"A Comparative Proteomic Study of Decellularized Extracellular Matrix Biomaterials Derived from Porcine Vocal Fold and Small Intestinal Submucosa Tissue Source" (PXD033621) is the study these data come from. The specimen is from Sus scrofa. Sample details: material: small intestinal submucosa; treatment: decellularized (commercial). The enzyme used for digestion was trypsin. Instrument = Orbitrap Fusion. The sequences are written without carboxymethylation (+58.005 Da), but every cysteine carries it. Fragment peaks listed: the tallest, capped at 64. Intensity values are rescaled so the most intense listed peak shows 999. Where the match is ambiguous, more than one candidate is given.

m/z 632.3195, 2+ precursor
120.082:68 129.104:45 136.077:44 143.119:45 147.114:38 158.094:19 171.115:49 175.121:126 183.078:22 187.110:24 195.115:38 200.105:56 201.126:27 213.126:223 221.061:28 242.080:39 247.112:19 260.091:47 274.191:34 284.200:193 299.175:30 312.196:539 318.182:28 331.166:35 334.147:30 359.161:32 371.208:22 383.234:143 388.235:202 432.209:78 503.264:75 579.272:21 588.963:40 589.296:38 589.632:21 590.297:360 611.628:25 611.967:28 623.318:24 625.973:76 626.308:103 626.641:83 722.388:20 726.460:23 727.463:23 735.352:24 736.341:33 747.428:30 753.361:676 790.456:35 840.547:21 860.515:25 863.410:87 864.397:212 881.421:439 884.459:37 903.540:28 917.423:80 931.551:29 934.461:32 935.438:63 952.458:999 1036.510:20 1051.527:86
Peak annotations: [(175.121, "y1"), (274.191, "y2"), (388.235, "y3"), (503.264, "y4"), (590.297, "y5"), (753.361, "y6"), (881.421, "y7"), (952.458, "y8"), (1051.527, "y9"), (213.126, "b2"), (312.196, "b3"), (383.234, "b4"), (158.094, "y1-17"), (371.208, "y3-17"), (735.352, "y6-18"), (736.341, "y6-17"), (863.410, "y7-18"), (864.397, "y7-17"), (432.209, "y7-18^2"), (935.438, "y8-17"), (195.115, "b2-18"), (284.200, "a3"), (623.318, "prec-18^2"), (143.119, "internal AV-28"), (171.115, "internal AV"), (200.105, "internal AQ"), (299.175, "internal VAQ"), (136.077, "immonium Y")]
First choice: (+27.99)-IAVAQYSDNVR
Confidence: fairly high
Lower-ranked matches: nothing close
PTMs: formylation on the N-terminus | Formula: C54H86N16O19 | Share of listed intensity explained: 79% | Backbone bonds with an ion: 9 of 10 | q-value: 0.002 | Precursor neutral mass: 1262.624 Da